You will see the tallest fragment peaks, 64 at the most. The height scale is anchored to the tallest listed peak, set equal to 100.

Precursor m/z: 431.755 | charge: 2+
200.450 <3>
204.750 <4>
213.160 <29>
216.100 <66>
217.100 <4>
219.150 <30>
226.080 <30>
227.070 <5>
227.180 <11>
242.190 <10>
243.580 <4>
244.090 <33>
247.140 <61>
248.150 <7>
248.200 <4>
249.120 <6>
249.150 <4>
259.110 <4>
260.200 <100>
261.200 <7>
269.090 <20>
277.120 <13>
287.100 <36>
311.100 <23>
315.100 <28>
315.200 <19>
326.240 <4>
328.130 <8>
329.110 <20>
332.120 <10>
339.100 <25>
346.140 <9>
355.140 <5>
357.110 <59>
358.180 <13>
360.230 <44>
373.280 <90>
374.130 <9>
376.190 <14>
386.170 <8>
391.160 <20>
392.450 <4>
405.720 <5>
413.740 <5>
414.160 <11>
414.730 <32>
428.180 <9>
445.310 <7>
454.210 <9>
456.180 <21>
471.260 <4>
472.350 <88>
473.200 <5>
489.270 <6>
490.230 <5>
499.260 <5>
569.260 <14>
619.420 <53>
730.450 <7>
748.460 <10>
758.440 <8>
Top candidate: NEFVLIK
Confidence: favoured, 75%
Next best: NEFVLLK (outside chance, 20%)
Neutral mass: 861.495 Da
Peak identities for the first candidate:
200.450 <3> <unassigned>
204.750 <4> <unassigned>
213.160 <29> <internal VL>
216.100 <66> <a2>
217.100 <4> <unassigned>
219.150 <30> <unassigned>
226.080 <30> <b2-H2O>
227.070 <5> <b2-NH3>
227.180 <11> <unassigned>
242.190 <10> <unassigned>
243.580 <4> <unassigned>
244.090 <33> <b2>
247.140 <61> <unassigned>
248.150 <7> <unassigned>
248.200 <4> <unassigned>
249.120 <6> <unassigned>
249.150 <4> <unassigned>
259.110 <4> <internal EF-H2O>
260.200 <100> <y2>
261.200 <7> <unassigned>
269.090 <20> <unassigned>
277.120 <13> <internal EF>
287.100 <36> <unassigned>
311.100 <23> <unassigned>
315.100 <28> <unassigned>
315.200 <19> <unassigned>
326.240 <4> <unassigned>
328.130 <8> <unassigned>
329.110 <20> <unassigned>
332.120 <10> <unassigned>
339.100 <25> <unassigned>
346.140 <9> <unassigned>
355.140 <5> <unassigned>
357.110 <59> <unassigned>
358.180 <13> <unassigned>
360.230 <44> <internal FVL>
373.280 <90> <y3>
374.130 <9> <b3-NH3>
376.190 <14> <internal EFV>
386.170 <8> <unassigned>
391.160 <20> <b3>
392.450 <4> <unassigned>
405.720 <5> <unassigned>
413.740 <5> <unassigned>
414.160 <11> <unassigned>
414.730 <32> <unassigned>
428.180 <9> <unassigned>
445.310 <7> <unassigned>
454.210 <9> <unassigned>
456.180 <21> <unassigned>
471.260 <4> <unassigned>
472.350 <88> <y4>
473.200 <5> <b4-NH3>
489.270 <6> <internal EFVL>
490.230 <5> <b4>
499.260 <5> <unassigned>
569.260 <14> <unassigned>
619.420 <53> <y5>
730.450 <7> <y6-H2O>
748.460 <10> <y6>
758.440 <8> <unassigned>

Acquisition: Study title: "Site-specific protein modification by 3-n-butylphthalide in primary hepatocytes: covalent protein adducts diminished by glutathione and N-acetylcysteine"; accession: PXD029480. The biological material was derived from Rattus norvegicus. Protein digestion was performed with trypsin. The instrument used was Q Exactive HF-X.